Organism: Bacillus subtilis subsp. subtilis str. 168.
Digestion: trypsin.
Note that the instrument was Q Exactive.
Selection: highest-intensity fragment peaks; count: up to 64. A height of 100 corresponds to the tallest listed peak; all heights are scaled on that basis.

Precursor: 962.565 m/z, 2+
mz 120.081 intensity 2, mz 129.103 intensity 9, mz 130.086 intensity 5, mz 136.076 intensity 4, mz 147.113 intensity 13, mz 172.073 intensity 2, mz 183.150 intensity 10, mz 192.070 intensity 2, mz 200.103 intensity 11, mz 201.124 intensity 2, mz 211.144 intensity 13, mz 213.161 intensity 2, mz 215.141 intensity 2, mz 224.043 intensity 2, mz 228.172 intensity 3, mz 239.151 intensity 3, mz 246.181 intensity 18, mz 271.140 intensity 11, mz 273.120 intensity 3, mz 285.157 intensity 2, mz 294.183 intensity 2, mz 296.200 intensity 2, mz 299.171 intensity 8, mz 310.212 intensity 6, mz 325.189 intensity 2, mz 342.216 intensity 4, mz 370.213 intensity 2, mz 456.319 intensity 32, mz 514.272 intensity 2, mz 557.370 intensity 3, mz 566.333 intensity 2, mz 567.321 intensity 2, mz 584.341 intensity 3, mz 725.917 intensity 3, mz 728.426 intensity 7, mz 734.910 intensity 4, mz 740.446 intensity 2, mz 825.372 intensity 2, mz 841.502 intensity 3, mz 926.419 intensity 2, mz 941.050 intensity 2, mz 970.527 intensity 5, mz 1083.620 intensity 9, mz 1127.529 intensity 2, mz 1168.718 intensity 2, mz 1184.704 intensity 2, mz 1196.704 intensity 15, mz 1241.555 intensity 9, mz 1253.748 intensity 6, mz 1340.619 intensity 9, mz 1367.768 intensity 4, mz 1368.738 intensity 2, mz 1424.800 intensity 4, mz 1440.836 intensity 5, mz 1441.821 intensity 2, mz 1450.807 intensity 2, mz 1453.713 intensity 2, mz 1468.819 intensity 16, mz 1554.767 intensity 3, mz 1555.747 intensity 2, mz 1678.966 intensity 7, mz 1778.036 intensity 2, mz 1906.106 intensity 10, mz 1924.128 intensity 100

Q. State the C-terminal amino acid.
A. Residue: lysine (K).

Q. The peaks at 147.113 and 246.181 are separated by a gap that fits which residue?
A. A difference of 99.068 is observed; it matches valine (V), residue mass 99.068.

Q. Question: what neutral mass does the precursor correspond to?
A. 1923.115 Da, found by subtracting 1.00728 from the m/z and multiplying the difference by 2.

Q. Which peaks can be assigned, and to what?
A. {"147.113": "y1", "246.181": "y2", "456.319": "y4", "557.370": "y5", "728.426": "y7", "1184.704": "y11", "740.446": "b7", "841.502": "b8", "970.527": "b9", "1083.620": "b10", "1196.704": "b11", "1367.768": "b13", "1468.819": "b14", "734.910": "b14^2", "1678.966": "b16", "1778.036": "b17", "129.103": "y1-18", "130.086": "y1-17", "228.172": "y2-18", "584.341": "y11-17^2", "239.151": "b2-17", "1450.807": "b14-18", "725.917": "b14-18^2", "1924.128": "precursor", "273.120": "int ANS", "285.157": "int VAN", "310.212": "int PIV"}

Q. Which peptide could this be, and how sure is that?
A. VRVANSITELIGNTPIVK
Posterior probability: 99%

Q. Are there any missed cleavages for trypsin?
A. Missed cleavage count: 1; located after R2.

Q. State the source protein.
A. Cysteine synthase (cysK, P37887), residues 2 to 19.